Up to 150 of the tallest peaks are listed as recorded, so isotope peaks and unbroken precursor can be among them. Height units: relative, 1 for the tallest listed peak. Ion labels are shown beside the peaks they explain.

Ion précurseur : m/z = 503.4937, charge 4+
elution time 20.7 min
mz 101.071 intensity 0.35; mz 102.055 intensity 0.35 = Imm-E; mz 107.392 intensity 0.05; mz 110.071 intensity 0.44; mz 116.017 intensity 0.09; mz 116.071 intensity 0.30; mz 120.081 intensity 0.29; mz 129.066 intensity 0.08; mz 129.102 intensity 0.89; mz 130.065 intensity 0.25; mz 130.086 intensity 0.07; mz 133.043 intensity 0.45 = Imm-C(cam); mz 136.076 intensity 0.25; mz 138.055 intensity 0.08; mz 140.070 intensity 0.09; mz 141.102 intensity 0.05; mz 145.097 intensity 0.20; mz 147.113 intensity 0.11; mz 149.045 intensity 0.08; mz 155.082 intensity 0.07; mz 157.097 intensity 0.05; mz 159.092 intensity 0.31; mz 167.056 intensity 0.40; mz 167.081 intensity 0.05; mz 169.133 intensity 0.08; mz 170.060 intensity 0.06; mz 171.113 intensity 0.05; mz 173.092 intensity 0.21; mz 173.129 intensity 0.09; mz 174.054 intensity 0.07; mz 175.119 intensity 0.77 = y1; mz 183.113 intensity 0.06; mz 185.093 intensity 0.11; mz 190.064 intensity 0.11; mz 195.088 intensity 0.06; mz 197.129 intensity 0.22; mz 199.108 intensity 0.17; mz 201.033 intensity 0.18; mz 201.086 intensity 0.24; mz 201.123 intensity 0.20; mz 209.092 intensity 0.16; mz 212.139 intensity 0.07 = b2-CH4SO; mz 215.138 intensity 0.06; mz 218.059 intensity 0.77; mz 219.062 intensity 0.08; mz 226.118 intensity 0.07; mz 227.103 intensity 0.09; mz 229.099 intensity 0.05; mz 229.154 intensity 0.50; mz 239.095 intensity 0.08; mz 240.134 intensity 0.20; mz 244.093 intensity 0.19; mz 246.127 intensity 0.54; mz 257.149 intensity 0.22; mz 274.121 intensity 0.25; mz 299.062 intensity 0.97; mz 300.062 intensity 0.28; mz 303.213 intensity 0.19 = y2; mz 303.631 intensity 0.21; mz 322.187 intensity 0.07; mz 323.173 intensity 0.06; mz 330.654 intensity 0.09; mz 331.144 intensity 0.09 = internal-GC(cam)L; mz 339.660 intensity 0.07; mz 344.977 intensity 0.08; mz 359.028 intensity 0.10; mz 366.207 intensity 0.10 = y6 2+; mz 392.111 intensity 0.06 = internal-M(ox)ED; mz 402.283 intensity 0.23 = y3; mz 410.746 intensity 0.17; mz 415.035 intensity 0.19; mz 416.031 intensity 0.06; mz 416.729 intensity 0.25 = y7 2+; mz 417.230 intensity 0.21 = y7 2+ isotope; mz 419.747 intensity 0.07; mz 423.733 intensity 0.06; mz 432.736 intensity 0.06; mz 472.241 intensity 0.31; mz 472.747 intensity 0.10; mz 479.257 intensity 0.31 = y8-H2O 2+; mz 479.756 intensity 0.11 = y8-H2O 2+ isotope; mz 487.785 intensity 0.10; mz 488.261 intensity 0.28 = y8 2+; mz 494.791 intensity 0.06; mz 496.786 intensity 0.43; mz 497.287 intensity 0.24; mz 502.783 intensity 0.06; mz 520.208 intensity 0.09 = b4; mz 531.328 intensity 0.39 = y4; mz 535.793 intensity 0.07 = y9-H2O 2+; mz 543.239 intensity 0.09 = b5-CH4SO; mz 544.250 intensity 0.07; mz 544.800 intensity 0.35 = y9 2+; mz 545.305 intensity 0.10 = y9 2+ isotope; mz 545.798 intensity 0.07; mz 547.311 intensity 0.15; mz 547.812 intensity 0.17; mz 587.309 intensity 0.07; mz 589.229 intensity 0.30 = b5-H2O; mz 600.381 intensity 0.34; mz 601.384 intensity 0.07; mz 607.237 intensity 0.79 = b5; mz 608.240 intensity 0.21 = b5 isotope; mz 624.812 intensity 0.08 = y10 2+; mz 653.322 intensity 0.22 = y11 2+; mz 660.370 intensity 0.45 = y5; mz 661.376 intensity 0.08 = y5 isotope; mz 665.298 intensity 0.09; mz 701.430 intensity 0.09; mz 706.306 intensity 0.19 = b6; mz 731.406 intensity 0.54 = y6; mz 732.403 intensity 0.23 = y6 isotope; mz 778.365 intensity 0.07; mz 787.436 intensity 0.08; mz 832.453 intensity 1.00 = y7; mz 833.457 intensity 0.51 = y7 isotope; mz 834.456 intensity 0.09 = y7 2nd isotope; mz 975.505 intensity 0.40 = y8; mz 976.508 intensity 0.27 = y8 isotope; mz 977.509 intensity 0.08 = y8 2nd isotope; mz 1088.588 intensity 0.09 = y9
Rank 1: KM(ox)EDSVGC(cam)LE(me)TAEEVKR
Probability correct: 90%
Calculated monoisotopic mass: 2009.9398 Da
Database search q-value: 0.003
Protein match: Myosin-9 (MYH9, P35579)
Precursor neutral mass: 2009.946 Da
Residues the ladder does not order: K1-D4

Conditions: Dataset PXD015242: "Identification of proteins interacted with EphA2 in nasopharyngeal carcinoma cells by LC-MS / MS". Source organism: Homo sapiens. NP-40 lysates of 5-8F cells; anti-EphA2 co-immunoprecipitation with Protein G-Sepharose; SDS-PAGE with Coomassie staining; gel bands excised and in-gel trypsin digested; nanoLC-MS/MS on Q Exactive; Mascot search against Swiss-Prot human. Sample conditions: strain: 5-8F nasopharyngeal carcinoma cell line; material: cell lysate; health: nasopharyngeal carcinoma; extract: anti-EphA2 co-immunoprecipitate, SDS-PAGE in-gel tryptic digest. Digestion enzyme: trypsin. MS2 spectra: HCD, acquired on Q Exactive.